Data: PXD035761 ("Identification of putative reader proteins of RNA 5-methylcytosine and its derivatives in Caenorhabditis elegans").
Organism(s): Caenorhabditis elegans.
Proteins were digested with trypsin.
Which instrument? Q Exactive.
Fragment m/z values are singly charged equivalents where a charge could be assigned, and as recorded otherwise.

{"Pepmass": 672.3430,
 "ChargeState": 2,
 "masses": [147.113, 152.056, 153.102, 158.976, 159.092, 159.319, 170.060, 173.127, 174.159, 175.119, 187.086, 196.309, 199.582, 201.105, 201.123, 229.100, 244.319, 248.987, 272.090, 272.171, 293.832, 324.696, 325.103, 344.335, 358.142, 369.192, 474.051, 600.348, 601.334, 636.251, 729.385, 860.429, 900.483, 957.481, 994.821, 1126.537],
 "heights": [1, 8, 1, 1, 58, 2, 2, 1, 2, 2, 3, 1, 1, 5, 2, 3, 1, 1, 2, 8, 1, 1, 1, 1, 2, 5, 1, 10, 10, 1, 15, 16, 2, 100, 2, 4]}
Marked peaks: 159.092 [imm(W)] | 173.127 [a(2)] | 175.119 [y(1)] | 201.105 [int. PM-CO] | 201.123 [b(2)] | 229.100 [int. PM] | 272.171 [y(2)] | 358.142 [int. PME] | 369.192 [b(3)-H2O] | 600.348 [y(5)] | 729.385 [y(6)] | 860.429 [y(7)] | 957.481 [y(8)] | 1126.537 [y(9)-NH3]
Best candidate: LSWPMESLQPR
Confidence: secure, 99%
Other possibilities: n/a
Mods: none | Formula: C60H94N16O17S | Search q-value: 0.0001 | Neutral mass: 1342.671 Da